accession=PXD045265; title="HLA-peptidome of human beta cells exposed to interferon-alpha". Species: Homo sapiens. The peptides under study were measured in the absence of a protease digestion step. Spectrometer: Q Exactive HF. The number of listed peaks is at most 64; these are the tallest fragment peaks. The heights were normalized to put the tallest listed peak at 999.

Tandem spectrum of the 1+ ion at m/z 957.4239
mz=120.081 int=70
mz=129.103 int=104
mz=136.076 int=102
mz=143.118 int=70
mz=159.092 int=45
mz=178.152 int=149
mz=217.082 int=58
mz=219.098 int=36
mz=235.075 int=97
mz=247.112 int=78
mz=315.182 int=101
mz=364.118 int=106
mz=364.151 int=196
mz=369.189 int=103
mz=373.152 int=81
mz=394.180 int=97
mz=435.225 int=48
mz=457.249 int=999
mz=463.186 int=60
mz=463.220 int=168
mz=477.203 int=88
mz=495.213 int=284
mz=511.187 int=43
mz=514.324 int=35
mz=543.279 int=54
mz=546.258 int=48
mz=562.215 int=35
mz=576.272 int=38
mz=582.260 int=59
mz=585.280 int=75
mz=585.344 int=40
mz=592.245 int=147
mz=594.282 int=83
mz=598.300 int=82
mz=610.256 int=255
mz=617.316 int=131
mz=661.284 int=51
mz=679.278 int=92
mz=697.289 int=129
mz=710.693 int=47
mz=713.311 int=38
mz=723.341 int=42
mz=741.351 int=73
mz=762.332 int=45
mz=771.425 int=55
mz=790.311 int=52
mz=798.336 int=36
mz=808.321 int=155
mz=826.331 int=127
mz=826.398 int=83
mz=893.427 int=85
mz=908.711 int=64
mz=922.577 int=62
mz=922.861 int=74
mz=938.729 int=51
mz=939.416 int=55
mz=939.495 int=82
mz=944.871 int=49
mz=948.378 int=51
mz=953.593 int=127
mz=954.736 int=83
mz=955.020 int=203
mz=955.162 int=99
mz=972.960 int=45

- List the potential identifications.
  SEFVM[Oxidation]SEI
Match confidence: 99%

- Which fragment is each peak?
  120.081	imm. F
217.082	b2
364.118	M[Oxidation]SE internal
364.151	b3
394.180	FVM[Oxidation] internal
435.225	a4
463.186	VM[Oxidation]SE internal
463.220	b4
477.203	y4-H2O
495.213	y4
546.258	b5-CH4SO
576.272	y5-H2O
582.260	a5
592.245	b5-H2O
594.282	y5
610.256	b5
679.278	b6-H2O
697.289	b6
723.341	y6-H2O
741.351	y6
762.332	b7-CH4SO
798.336	a7
808.321	b7-H2O
826.331	b7
893.427	precursor-CH4SO
939.416	precursor-H2O

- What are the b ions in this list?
  b2, b3, b4, b5, b6 and b7.